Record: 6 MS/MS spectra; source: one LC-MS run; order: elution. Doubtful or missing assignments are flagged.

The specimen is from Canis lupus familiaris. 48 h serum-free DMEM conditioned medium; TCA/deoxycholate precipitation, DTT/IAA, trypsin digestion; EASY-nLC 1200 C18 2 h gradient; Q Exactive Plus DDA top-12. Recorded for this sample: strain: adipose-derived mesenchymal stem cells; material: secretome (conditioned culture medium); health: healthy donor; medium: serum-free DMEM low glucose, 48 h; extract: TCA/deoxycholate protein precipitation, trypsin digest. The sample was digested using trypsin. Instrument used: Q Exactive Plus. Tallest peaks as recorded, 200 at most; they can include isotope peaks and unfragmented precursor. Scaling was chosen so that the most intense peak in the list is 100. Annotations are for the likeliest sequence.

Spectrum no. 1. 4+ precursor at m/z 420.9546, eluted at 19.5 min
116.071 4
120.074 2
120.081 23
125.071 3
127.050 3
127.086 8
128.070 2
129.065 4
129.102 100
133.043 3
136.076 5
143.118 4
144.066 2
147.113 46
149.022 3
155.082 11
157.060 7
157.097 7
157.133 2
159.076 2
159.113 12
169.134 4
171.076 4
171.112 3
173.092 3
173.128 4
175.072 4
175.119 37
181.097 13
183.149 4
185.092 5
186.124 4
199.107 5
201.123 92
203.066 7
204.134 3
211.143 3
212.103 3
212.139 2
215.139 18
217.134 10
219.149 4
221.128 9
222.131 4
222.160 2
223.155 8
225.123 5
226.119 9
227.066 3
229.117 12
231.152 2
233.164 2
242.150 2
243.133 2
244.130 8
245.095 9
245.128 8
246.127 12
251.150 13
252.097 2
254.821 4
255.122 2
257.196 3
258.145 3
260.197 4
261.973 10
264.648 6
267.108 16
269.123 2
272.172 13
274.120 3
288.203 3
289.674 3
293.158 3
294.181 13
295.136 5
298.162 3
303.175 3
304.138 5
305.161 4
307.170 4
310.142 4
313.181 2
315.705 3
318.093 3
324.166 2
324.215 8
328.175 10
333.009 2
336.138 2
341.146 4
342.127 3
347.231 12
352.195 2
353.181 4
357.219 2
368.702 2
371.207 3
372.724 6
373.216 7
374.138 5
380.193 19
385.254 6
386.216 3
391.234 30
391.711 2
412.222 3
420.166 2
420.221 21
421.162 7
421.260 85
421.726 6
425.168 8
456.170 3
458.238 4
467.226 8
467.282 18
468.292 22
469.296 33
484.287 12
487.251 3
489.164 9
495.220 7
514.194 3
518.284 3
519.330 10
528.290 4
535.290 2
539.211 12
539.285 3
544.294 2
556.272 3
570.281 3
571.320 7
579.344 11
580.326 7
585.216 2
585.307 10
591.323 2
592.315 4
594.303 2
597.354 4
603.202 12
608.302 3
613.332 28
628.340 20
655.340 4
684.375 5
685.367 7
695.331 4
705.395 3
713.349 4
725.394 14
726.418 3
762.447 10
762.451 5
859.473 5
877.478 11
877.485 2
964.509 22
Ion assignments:
mz,ion
147.11,y(1) +K
294.18,y(2) +F
391.23,y(3) +P
519.33,y(4) +K
324.22,y(5)(2+) +K
762.45,y(6) +D
254.82,y(6)(3+)
877.48,y(7) +D
964.51,y(8) +S
245.10,b(2) +M(ox)P
374.14,b(3) +E
489.16,b(4) +D
603.20,b(5) +N
129.10,y(1)-18
315.71,y(5)-17(2+)
372.72,y(6)-18(2+)
373.22,y(6)-17(2+)
859.47,y(7)-18
181.10,b(2)-64
310.14,b(3)-64
425.17,b(4)-64
539.21,b(5)-64
318.09,SDD internal
342.13,PED internal
456.17,PEDN internal
487.25,DDKK internal
120.08,imm. F
Top hit: M(ox)PEDNLSDDKKPFK at M+1
Confidence: 0.80
Close rivals: MP(ox)EDNLSDDKKPFK at M+1 (confidence 0.15)
Observed mass: 1679.789 Da (M+1 peak)

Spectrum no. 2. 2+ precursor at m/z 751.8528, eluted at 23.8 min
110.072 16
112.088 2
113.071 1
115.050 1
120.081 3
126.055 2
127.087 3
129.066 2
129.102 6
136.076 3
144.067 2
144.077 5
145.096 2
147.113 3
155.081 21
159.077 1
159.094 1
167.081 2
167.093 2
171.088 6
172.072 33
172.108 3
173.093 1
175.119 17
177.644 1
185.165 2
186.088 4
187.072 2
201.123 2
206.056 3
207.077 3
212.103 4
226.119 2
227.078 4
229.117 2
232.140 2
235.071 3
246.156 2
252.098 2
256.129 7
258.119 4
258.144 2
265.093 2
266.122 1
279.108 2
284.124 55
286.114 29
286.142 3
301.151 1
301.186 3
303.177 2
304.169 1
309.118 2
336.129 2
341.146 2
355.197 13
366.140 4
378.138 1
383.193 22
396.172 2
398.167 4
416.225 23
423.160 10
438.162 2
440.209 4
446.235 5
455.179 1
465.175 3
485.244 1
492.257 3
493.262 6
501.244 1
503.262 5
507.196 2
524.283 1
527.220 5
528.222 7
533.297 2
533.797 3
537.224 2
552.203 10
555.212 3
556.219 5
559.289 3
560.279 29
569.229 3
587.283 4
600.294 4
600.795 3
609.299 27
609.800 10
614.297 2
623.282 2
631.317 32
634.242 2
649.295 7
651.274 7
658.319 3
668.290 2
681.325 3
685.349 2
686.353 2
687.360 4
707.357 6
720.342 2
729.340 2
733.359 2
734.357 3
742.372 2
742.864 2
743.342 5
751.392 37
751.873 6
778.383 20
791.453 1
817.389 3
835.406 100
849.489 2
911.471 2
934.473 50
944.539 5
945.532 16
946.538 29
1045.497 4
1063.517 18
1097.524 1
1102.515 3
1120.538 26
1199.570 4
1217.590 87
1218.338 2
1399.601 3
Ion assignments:
mz,ion
175.12,y(1) +R
246.16,y(2) +A
303.18,y(3) +G
416.23,y(4) +P(ox)
503.26,y(5) +S
560.28,y(6) +G
631.32,y(7) +A
778.38,y(8) +F
835.41,y(9) +G
934.47,y(10) +V
1063.52,y(11) +E
1120.54,y(12) +G
1217.59,y(13) +P
609.30,y(13)(2+)
172.07,b(2) +NG
286.11,b(3) +N
569.23,b(6) +PGE
485.24,y(5)-18
817.39,y(9)-18
1045.50,y(11)-18
1199.57,y(13)-18
600.29,y(13)-18(2+)
366.14,b(4)-17
423.16,b(5)-17
552.20,b(6)-17
651.27,b(7)-17
144.08,a(2)
258.12,a(3)
743.34,parent-17(2+)
127.09,PG-28 internal
129.07,AG internal
155.08,PG internal
159.08,GE-28 internal
187.07,GE internal
201.12,EV-28 internal
212.10,NP internal
229.12,EV internal
284.12,PGE internal
286.14,GEV internal
383.19,PGEV internal
398.17,NPGE internal
587.28,PGEVGF internal
112.09,imm. R-17
120.08,imm. F
600.80,y(13)-18(2+) 13C
609.80,y(13)(2+) 13C
Top hit: NGNPGEVGFAGSP(ox)GAR
Confidence: 0.90
Mods: oxidation on P13
Monoisotopic mass: 1501.6910 Da
Mass error: +0.1 ppm
Share of listed intensity explained: 68%
Observed mass: 1501.691 Da
Order not fixed by the main ion series: N1-G2

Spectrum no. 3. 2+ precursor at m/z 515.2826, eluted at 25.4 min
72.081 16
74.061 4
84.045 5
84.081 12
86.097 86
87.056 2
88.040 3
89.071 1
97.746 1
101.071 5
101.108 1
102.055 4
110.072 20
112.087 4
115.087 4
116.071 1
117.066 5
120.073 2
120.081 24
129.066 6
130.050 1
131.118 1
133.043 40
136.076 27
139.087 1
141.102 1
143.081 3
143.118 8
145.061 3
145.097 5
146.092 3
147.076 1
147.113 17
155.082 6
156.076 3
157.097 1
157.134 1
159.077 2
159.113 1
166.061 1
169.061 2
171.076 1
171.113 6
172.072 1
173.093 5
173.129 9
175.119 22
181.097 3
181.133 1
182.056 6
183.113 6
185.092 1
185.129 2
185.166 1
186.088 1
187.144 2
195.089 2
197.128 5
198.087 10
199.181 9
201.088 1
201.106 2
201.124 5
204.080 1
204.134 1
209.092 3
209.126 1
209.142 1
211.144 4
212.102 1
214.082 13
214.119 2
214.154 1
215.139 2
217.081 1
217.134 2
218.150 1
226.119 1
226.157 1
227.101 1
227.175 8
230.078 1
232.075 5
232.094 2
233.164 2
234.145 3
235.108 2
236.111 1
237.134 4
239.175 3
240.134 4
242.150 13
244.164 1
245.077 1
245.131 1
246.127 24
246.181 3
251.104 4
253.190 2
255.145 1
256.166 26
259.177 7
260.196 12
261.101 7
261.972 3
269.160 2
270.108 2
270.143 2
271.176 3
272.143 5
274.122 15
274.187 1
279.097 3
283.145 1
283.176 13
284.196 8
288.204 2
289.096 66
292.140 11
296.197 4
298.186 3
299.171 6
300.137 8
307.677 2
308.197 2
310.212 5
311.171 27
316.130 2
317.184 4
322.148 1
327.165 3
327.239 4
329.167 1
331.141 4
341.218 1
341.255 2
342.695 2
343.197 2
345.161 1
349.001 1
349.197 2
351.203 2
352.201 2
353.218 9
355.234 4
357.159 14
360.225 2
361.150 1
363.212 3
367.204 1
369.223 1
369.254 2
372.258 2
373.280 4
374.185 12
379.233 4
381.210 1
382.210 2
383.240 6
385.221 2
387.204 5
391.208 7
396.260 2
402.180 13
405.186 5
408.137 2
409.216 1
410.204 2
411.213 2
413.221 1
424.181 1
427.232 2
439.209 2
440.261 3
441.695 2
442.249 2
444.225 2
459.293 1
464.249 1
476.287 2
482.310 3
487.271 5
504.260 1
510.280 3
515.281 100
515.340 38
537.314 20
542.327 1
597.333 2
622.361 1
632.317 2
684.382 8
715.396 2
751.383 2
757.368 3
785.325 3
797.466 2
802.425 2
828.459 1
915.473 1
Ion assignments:
mz,ion
147.11,y(1) +K
246.18,y(2) +V
383.24,y(3) +H
440.26,y(4) +G
537.31,y(5) +P
269.16,y(5)(2+)
684.38,y(6) +F
342.70,y(6)(2+)
797.47,y(7) +L
145.06,b(2) +GS
232.09,b(3) +S
214.08,b(3)-18
327.17,b(4)-18
117.07,a(2)
292.14,PGH internal
391.21,PGHV internal
439.21,FPGH internal
72.08,imm. V
84.08,imm. K-17
86.10,imm. L/I
101.11,imm. K
110.07,imm. H
120.08,imm. F
343.20,y(6)(2+) 13C
Top hit: GSSLFPGHVK at M+1
Confidence: 0.90
Mods: none
Monoisotopic mass: 1027.5451 Da
Share of listed intensity explained: 23%
Observed mass: 1028.551 Da (M+1 peak)
Order not fixed by the main ion series: G1-S2

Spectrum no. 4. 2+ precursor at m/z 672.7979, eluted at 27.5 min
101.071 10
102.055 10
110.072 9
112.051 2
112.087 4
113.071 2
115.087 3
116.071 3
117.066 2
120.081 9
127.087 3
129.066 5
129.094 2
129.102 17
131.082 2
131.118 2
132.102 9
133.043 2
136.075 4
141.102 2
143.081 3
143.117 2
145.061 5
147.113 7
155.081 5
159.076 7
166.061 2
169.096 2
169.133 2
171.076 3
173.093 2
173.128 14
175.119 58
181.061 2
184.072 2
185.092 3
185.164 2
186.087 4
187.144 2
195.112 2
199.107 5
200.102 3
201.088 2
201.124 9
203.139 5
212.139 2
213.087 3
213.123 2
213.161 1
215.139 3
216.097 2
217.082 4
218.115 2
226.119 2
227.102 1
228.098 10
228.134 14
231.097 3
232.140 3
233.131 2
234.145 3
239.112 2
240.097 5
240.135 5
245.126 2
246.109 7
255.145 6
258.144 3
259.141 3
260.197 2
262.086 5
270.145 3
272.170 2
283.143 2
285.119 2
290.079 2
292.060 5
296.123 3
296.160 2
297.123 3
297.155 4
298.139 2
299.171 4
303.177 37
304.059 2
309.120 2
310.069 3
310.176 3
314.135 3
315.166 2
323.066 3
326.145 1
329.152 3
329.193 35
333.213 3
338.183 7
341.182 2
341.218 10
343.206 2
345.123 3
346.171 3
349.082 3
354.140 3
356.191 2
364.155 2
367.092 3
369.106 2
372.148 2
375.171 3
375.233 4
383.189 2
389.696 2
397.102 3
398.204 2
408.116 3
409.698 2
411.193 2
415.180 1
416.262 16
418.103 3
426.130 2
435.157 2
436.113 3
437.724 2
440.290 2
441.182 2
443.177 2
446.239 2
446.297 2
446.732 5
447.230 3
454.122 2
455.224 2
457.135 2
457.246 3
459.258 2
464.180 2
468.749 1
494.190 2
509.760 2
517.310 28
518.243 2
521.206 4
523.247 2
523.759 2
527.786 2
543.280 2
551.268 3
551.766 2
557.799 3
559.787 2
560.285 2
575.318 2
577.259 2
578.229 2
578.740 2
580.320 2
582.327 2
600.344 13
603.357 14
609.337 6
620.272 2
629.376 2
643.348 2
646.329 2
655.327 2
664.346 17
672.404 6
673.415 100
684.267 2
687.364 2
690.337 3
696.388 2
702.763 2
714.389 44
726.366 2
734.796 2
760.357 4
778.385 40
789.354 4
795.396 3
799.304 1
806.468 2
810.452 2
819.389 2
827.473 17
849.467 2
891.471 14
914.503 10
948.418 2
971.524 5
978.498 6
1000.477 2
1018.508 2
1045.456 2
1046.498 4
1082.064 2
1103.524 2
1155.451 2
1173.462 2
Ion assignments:
mz,ion
175.12,y(1) +R
303.18,y(2) +Q
416.26,y(3) +L
517.31,y(4) +T
664.35,y(5) +M(ox)
778.39,y(6) +N
389.70,y(6)(2+)
891.47,y(7) +L
446.24,y(7)(2+)
978.50,y(8) +S
310.07,b(3) +GC(triox)T
367.09,b(4) +G
454.12,b(5) +S
600.34,y(5)-64
646.33,y(5)-18
714.39,y(6)-64
827.47,y(7)-64
437.72,y(7)-17(2+)
914.50,y(8)-64
971.52,y(9)-64
1018.51,y(9)-17
509.76,y(9)-17(2+)
559.79,y(10)-18(2+)
292.06,b(3)-18
349.08,b(4)-18
436.11,b(5)-18
426.13,a(5)
228.10,TGS-18 internal
240.14,GSL-18 internal
246.11,TGS internal
258.14,GSL internal
297.16,SLN-18 internal
315.17,SLN internal
375.17,LNM(ox) internal
397.10,C(triox)TGS internal
101.07,imm. Q
112.09,imm. R-17
560.29,y(10)-18(2+) 13C
Top hit: GC(triox)TGSLNM(ox)TLQR
Confidence: 0.85
Mods: trioxidation on C2 and oxidation on M8
Monoisotopic mass: 1343.5810 Da
Mass error: +0.2 ppm
Share of listed intensity explained: 38%
Observed mass: 1343.581 Da
Order not fixed by the main ion series: G1-T3

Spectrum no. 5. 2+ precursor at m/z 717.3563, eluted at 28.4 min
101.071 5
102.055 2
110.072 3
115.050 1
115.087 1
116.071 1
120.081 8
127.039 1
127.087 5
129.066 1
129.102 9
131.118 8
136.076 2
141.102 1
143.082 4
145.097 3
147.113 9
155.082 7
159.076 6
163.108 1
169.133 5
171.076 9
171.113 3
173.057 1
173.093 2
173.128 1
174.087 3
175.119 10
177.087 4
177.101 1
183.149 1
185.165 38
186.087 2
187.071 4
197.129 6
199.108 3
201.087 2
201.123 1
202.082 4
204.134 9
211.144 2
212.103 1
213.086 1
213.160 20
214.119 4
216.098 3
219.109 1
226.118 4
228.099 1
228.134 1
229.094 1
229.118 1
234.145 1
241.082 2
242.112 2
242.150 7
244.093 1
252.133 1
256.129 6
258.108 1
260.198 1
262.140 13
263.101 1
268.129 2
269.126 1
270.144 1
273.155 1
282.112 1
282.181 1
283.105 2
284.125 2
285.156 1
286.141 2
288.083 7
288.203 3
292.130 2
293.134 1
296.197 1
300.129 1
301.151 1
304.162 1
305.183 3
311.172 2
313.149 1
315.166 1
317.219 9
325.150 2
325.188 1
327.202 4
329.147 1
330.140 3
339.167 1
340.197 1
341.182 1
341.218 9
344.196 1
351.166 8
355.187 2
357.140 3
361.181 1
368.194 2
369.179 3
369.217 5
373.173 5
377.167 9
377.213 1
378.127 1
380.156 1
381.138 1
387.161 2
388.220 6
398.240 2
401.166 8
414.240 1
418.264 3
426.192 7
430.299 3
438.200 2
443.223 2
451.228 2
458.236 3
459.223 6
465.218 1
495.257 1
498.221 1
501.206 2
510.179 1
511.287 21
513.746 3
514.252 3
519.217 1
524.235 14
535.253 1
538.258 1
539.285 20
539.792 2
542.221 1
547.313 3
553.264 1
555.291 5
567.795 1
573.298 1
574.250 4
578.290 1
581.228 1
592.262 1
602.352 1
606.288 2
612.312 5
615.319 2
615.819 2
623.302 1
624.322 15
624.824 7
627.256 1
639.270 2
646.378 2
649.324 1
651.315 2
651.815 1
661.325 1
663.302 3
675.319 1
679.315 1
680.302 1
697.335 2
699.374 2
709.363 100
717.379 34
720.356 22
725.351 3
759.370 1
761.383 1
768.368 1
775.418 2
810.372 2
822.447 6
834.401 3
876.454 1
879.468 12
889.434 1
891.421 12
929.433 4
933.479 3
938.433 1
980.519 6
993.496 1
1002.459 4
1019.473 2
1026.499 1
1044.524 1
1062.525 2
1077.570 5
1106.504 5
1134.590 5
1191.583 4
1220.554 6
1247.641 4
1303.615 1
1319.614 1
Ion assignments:
mz,ion
175.12,y(1) +R
304.16,y(2) +E
361.18,y(3) +G
458.24,y(4) +P
555.29,y(5) +P
612.31,y(6) +G
709.36,y(7) +P
355.19,y(7)(2+)
822.45,y(8) +L
879.47,y(9) +G
980.52,y(10) +T
1077.57,y(11) +P
539.29,y(11)(2+)
1134.59,y(12) +G
567.80,y(12)(2+)
1247.64,y(13) +P(ox)
624.32,y(13)(2+)
187.07,b(2) +GE
357.14,b(4) +P(ox)G
725.35,b(8)
538.26,y(5)-17
615.32,y(13)-18(2+)
282.11,b(3)-18
159.08,a(2)
329.15,a(4)
252.13,PGP internal
256.13,GPT internal
268.13,P(ox)GP internal
284.13,PGE internal
313.15,GPTG internal
325.19,GLPG internal
369.18,P(ox)GPT internal
535.25,PGPPGE internal
102.06,imm. E
539.79,y(11)(2+) 13C
615.82,y(13)-18(2+) 13C
624.82,y(13)(2+) 13C
Top hit: GEP(ox)GPTGLPGPPGER
Confidence: 0.90
Mods: oxidation on P3
Monoisotopic mass: 1432.6947 Da
Mass error: +2.4 ppm
Share of listed intensity explained: 30%
Observed mass: 1432.698 Da
Order not fixed by the main ion series: G1-E2

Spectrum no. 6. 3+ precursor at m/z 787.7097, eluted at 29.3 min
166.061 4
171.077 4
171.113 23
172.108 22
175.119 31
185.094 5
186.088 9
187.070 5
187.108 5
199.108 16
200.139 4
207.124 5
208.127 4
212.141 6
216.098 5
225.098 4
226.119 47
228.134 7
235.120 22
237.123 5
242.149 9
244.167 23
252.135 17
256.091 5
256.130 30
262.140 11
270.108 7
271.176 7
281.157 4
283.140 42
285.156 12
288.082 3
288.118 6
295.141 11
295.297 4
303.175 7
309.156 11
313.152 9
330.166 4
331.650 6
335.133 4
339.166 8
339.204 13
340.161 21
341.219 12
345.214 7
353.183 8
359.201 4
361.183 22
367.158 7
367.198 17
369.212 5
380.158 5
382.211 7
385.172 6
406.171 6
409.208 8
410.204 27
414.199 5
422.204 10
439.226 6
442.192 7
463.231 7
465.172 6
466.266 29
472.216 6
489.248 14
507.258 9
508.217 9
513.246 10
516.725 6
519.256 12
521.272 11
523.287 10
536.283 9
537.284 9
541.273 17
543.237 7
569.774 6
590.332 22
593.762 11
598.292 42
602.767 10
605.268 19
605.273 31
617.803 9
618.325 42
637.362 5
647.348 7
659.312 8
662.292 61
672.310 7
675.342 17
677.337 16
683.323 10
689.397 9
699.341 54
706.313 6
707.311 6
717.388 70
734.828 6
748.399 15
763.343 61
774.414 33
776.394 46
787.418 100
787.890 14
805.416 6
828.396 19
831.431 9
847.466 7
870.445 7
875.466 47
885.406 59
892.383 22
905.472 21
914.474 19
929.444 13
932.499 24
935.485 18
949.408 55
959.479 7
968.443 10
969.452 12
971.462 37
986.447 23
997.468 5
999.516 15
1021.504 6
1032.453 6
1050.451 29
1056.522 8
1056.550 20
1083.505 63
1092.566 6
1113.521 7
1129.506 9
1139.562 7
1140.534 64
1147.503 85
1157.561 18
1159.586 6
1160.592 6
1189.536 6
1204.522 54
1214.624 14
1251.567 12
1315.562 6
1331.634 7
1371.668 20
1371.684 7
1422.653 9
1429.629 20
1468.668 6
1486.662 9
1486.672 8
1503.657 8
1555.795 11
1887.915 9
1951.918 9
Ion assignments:
mz,ion
175.12,y(1) +R
361.18,y(3) +GE
508.22,y(4) +M(ox)
605.27,y(5) +P
662.29,y(6) +G
331.65,y(6)(2+)
763.34,y(7) +T
892.38,y(8) +E
949.41,y(9) +G
1050.45,y(10) +T
1147.50,y(11) +P
1204.52,y(12) +G
602.77,y(12)(2+)
1429.63,y(14) +PQ
1486.66,y(15) +G
1951.92,y(20)
256.13,b(3) +TGP
353.18,b(4) +P
410.20,b(5) +G
507.26,b(6) +P
776.39,b(9) +P(ox)GV
875.47,b(10) +V
1214.62,b(14)
541.27,y(5)-64
598.29,y(6)-64
699.34,y(7)-64
885.41,y(9)-64
1032.45,y(10)-18
516.73,y(10)-18(2+)
1083.51,y(11)-64
1129.51,y(11)-18
1140.53,y(12)-64
593.76,y(12)-18(2+)
1315.56,y(13)-17
706.31,y(14)-18(2+)
1422.65,y(15)-64
734.83,y(15)-18(2+)
1887.92,y(20)-64
489.25,b(6)-18
659.31,b(8)-18
914.47,b(11)-18
228.13,a(3)
382.21,a(5)
748.40,a(9)
847.47,a(10)
252.14,GPP internal
270.11,TGE-18 internal
283.14,GPQ internal
288.12,TGE internal
309.16,GPPG internal
313.15,GPTG internal
340.16,GPQG internal
367.20,PP(ox)GV internal
369.21,P(ox)GVV internal
385.17,PTGE internal
422.20,PGPP(ox)G internal
466.27,PP(ox)GVV internal
519.26,PPGPP(ox)G internal
521.27,PGPP(ox)GV internal
523.29,PP(ox)GVVG internal
Top hit: TGPPGPP(ox)GVVGPQGPTGETGPM(ox)GER
Confidence: 0.70
Observed mass: 2360.107 Da